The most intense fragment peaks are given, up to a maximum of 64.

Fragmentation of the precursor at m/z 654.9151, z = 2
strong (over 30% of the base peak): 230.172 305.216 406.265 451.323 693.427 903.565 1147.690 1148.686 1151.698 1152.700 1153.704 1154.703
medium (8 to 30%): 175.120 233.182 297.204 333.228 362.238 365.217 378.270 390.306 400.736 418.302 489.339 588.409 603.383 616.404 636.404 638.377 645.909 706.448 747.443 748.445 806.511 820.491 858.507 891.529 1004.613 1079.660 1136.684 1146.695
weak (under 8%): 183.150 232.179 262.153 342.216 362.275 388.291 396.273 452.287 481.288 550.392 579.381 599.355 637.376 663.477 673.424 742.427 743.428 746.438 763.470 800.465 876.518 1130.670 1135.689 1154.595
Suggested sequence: (tmtpro)-TPLGGQK(tmtpro)
Confidence: probable
Modified residues: a TMTpro tag on the N-terminus and a TMTpro tag on K7 | Molecular formula: C46[13C]14H103N11[15N]4O16 | Theoretical neutral mass: 1307.8058 Da | Precursor error: +7.5 ppm | Intensity explained: 36%
Assigned peaks: intact tag (305.216); a1 (378.270); b1 (406.265); y1 (451.323); y6^2 (452.287); y2 (579.381); a3 (588.409); b3 (616.404); y3 (636.404); p-18^2 (645.909); b4 (673.424); y4 (693.427); y5 (806.511); b6 (858.507); y6 (903.565)
Apparently also in the isolation window: (tmtpro)-IAGGPGTK(tmtpro) (2+), giving b2 (489.339); b4 (603.383); y4 (706.448); y5 (763.470); y6 (820.491); y7 (891.529)

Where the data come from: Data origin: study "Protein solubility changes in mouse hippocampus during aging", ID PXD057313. Derived from Mus musculus. Experimental condition: run type: fraction series; material: hippocampus; fraction: 9. Proteins were digested with trypsin. Spectra were acquired by HCD fragmentation; the instrument was Orbitrap Exploris 480.